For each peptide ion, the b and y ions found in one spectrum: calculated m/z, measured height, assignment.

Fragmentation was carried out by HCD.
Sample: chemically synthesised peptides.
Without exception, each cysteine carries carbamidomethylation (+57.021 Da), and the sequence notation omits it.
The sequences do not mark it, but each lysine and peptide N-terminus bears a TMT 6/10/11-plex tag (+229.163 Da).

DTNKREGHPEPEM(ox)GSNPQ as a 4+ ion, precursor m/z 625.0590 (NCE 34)
147.08: 24 = y(1)
244.13: 100 = y(2)
345.20: 16 = b(1)
358.17: 3 = y(3)
466.26: 9 = b(8)+++
498.61: 4 = b(9)+++
541.63: 54 = b(10)+++
573.98: 4 = b(11)+++
601.85: 3 = b(6)++
616.99: 42 = b(12)+++
630.36: 5 = b(7)++
666.00: 19 = b(13)+++
685.01: 19 = b(14)+++
698.89: 26 = b(8)++
714.02: 12 = b(15)+++
752.04: 85 = b(16)+++
811.94: 38 = b(10)++
924.98: 5 = b(12)++

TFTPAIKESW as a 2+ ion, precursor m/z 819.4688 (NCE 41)
205.10: 4 = y(1)
292.13: 2 = y(2)
331.22: 98 = b(1)
478.29: 100 = b(2)
530.31: 2 = y(7)++
579.33: 99 = b(3)
609.39: 11 = b(7)++
673.91: 18 = b(8)++
676.39: 5 = b(4)
717.42: 6 = b(9)++
747.42: 76 = b(5)
778.43: 59 = y(4)
860.51: 30 = b(6)
891.51: 27 = y(5)
962.55: 12 = y(6)
1059.60: 82 = y(7)
1160.65: 10 = y(8)
1307.72: 9 = y(9)

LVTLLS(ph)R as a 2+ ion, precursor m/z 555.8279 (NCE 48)
175.12: 21 = y(1)
343.25: 100 = b(1)
442.32: 77 = b(2)
543.37: 89 = b(3)
656.45: 15 = b(4)
769.54: 1 = b(5)

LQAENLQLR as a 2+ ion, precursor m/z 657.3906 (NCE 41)
175.12: 89 = y(1)
288.20: 13 = y(2)
343.25: 47 = b(1)
416.26: 8 = y(3)
471.31: 58 = b(2)
529.35: 10 = y(4)
542.35: 45 = b(3)
643.39: 37 = y(5)
671.39: 46 = b(4)
772.43: 7 = y(6)
785.44: 100 = b(5)
843.47: 22 = y(7)
898.52: 21 = b(6)
971.53: 27 = y(8)
1026.58: 8 = b(7)

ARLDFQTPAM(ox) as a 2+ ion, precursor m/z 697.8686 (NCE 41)
166.05: 79 = y(1)
237.09: 60 = y(2)
301.21: 10 = b(1)
334.14: 57 = y(3)
416.75: 26 = b(5)++
435.19: 5 = y(4)
457.31: 19 = b(2)
480.78: 78 = b(6)++
531.30: 33 = b(7)++
570.39: 9 = b(3)
579.83: 16 = b(8)++
615.35: 10 = b(9)++
685.42: 100 = b(4)
832.49: 36 = b(5)
960.55: 38 = b(6)
1061.59: 14 = b(7)
1158.65: 3 = b(8)

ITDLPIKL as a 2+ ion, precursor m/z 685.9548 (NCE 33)
343.25: 48 = b(1)
444.30: 11 = b(2)
489.36: 16 = y(2)
559.33: 100 = b(3)
602.44: 3 = y(3)
620.41: 46 = b(7)++
672.41: 44 = b(4)
699.50: 60 = y(4)
769.47: 3 = b(5)
812.58: 46 = y(5)
882.55: 5 = b(6)
927.61: 7 = y(6)
1028.66: 24 = y(7)

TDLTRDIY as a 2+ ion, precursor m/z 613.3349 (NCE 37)
182.08: 20 = y(1)
331.22: 7 = b(1)
408.74: 21 = b(5)++
446.24: 77 = b(2)
466.26: 100 = b(6)++
522.80: 10 = b(7)++
559.33: 43 = b(3)
566.29: 6 = y(4)
660.38: 30 = b(4)
667.34: 7 = y(5)
780.43: 69 = y(6)
895.45: 17 = y(7)

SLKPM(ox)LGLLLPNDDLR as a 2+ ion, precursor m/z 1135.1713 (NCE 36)
175.12: 22 = y(1)
288.20: 100 = y(2)
317.20: 12 = b(1)
403.23: 32 = y(3)
430.29: 13 = b(2)
518.26: 3 = y(4)
632.30: 1 = y(5)
657.91: 4 = b(8)++
714.46: 7 = b(9)++
729.35: 31 = y(6)
771.00: 3 = b(10)++
787.54: 74 = b(3)
842.44: 11 = y(7)
884.60: 2 = b(4)
920.53: 2 = y(14)++
955.52: 9 = y(8)
977.07: 2 = y(15)++
1031.63: 2 = b(5)
1125.63: 17 = y(10)
1144.72: 1 = b(6)
1201.74: 2 = b(7)
1238.71: 8 = y(11)
1314.82: 3 = b(8)
1427.91: 4 = b(9)
1482.80: 7 = y(13)
1540.99: 4 = b(10)

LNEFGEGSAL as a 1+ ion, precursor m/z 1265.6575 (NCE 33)
343.25: 45 = b(1)
347.19: 1 = y(4)
457.30: 44 = b(2)
533.26: 2 = y(6)
586.34: 100 = b(3)
680.33: 4 = y(7)
733.41: 59 = b(4)
790.43: 36 = b(5)
919.47: 66 = b(6)
923.41: 2 = y(9)
976.49: 31 = b(7)
1063.53: 41 = b(8)
1134.56: 26 = b(9)